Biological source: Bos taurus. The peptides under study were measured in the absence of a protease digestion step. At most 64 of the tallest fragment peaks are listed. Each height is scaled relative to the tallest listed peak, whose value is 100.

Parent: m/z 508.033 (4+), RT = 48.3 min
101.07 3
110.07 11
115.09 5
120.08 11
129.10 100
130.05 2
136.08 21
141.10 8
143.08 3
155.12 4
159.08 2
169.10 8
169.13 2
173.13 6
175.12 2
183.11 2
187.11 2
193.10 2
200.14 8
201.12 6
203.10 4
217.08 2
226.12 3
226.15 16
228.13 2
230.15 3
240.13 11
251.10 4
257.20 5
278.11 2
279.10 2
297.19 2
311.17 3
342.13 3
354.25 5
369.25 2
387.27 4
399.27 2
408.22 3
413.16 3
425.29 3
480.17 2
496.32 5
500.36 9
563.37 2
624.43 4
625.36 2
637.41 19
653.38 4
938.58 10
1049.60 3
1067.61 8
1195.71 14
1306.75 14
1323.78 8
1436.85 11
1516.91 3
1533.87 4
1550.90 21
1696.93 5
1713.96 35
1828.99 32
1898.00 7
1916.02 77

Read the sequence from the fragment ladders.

The uncharged mass of the precursor at m/z 508.033 (4+) is 2028.103 Da.

Stepping through the y ions from the C-terminus, beginning from water plus a proton (19.018):
y1 175.12: +156.10 = R
y3 387.27: +212.15 = a mass that would fit L/I + V
y4 500.36: +113.09 = L/I
y5 637.41: +137.05 = H
y? 938.58: +301.17 = a stretch of undetermined residues
y? 1067.61: +129.03 = E
y? 1195.71: +128.10 = K
y? 1323.78: +128.07 = Q
y? 1436.85: +113.07 = L/I
y? 1550.90: +114.05 = N
y? 1713.96: +163.06 = Y
y? 1828.99: +115.03 = D
y? 1916.02: +87.03 = S
Between the last y ion and the whole peptide (MH+): 113.09 = L/I

So far the sequence reads LSDYNLQKE<gap 301.17>HL<gap 212.15>R, with masses in place of the unread parts. Each L may be isoleucine.

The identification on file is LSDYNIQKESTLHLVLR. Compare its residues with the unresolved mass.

- STL: calculated 301.164, observed 301.17
- VL: calculated 212.152, observed 212.15
Whole peptide: calculated 2028.100 Da, measured 2028.103.

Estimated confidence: 0.99
Annotated peaks: 1916.02 is y16, 1713.96 is y14, 1828.99 is y15, 136.08 is immonium Y, 1550.90 is y13, 637.41 is y5, 1306.75 is y11-NH3, 1195.71 is y10, 1436.85 is y12, 110.07 is immonium H, 938.58 is y8, 500.36 is y4, 1323.78 is y11, 1067.61 is y9, 200.14 is int(NI-CO), 1898.00 is y16-H2O, 173.13 is a2, 201.12 is b2, 1696.93 is y14-NH3, 387.27 is y3, 1533.87 is y13-NH3, 251.10 is int(DY-CO), 653.38 is y11-H2O 2+, 1049.60 is y9-H2O, 101.07 is immonium Q, 183.11 is b2-H2O, 278.11 is int(YN), 228.13 is int(NI), 217.08 is int(ES), 175.12 is y1, 279.10 is int(DY), 480.17 is int(SDYN)